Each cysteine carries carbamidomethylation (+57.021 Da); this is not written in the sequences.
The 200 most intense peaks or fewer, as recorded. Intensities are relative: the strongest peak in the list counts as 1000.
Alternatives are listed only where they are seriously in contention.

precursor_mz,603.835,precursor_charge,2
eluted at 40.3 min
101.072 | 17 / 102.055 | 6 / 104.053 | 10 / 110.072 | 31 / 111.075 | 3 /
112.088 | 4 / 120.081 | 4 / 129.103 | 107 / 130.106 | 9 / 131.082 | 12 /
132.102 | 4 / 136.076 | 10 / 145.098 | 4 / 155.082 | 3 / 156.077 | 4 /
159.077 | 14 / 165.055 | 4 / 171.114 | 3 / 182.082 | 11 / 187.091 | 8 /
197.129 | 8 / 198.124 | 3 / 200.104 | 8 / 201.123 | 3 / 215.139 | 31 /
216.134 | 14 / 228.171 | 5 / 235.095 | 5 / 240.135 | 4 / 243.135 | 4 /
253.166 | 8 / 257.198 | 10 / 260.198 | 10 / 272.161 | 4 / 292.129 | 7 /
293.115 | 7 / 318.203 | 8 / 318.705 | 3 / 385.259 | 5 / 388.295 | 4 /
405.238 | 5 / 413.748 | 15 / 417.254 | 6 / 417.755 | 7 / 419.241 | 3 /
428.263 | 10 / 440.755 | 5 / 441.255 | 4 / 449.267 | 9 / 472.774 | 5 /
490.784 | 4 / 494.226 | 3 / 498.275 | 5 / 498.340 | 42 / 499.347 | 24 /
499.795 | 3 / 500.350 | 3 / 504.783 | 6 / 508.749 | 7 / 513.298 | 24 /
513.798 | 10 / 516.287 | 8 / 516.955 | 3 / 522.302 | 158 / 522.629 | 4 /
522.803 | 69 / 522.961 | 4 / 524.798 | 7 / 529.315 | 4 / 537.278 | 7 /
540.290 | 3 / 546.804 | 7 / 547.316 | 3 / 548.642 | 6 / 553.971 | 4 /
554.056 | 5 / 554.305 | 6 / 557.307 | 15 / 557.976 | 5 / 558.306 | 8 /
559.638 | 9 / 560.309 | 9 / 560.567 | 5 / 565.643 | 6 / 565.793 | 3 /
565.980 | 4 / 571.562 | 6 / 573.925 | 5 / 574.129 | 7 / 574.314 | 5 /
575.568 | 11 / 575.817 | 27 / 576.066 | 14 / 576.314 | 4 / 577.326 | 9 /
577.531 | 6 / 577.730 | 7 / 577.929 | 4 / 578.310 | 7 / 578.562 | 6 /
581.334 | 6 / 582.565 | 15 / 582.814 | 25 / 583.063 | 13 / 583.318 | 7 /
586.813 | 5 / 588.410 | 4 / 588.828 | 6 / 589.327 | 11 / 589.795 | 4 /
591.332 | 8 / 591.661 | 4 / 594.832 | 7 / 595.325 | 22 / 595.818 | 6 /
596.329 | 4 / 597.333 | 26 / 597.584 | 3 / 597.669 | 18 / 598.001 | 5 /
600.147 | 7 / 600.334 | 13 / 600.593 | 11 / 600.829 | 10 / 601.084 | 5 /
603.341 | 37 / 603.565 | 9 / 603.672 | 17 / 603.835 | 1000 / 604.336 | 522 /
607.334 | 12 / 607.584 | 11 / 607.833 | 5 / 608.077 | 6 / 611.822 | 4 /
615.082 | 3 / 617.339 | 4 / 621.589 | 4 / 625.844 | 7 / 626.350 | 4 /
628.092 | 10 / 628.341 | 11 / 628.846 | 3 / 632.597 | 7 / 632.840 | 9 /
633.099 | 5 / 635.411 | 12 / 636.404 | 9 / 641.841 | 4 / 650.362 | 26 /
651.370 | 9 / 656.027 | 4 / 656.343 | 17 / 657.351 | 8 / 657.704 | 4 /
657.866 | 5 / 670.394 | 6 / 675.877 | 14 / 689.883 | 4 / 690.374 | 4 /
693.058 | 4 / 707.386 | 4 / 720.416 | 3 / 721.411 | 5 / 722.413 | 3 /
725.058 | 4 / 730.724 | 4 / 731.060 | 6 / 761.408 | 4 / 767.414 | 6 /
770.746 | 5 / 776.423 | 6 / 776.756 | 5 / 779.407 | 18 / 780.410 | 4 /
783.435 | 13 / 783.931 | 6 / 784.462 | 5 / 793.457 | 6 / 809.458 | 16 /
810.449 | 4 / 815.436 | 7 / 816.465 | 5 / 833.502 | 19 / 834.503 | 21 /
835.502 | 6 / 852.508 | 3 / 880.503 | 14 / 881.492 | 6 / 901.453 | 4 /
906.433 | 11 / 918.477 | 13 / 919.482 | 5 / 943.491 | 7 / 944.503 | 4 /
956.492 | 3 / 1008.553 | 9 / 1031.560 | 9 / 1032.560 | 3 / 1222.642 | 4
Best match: SALREIRAQY, probability 99%
Mods: none
Backbone bonds with an ion: 9 of 9
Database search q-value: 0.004
From protein: Alpha-internexin (INA, Q16352)
Protein positions: 263-272
Organism: Homo sapiens
Specificity: one end was not made by the enzyme
Peak assignments:
  603.835 prec++
  604.336 prec++ iso1
  650.362 y5+
  513.298 b9++
  595.325 prec-NH3++
  779.407 y6+
  101.072 immonium Q
  809.458 b7-NH3+
  557.307 b5+
  413.748 b7++
  880.503 b8-NH3+
  159.077 b2+
  918.477 y7-NH3+
  131.082 a2+
  182.082 y1+
  513.798 b9++ iso1
  136.076 immonium Y
  428.263 b4+
  449.267 b8++
  1031.560 y8-NH3+
  651.370 y5+ iso1
  560.309 y9++
  1008.553 b9-NH3+
  516.287 y8-NH3++
  558.306 b5+ iso1
  524.798 y8++
  537.278 y4+
  292.129 y2-H2O+
  594.832 prec-H2O++
  293.115 y2-NH3+
  504.783 b9-NH3++
  102.055 immonium E
  670.394 b6+
  405.238 b7-NH3++
  440.755 b8-NH3++
  919.482 y7-NH3+ iso1
  529.315 a5+
  112.088 immonium R-NH3
  761.408 y6-H2O+
  441.255 b8-NH3++ iso1
  272.161 b3+
  780.410 y6+ iso1
  1032.560 y8-NH3+ iso1

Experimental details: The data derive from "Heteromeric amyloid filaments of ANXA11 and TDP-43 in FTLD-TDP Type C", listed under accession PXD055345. The material is from Homo sapiens. Sample conditions: material: prefrontal cortex, sarkosyl-insoluble filament extract; clinical group: FTLD-TDP type C; extract: sarkosyl-insoluble, chymotrypsin digest; fraction: 3. Protease: chymotrypsin. MS2 spectra: HCD, acquired on Q Exactive Plus.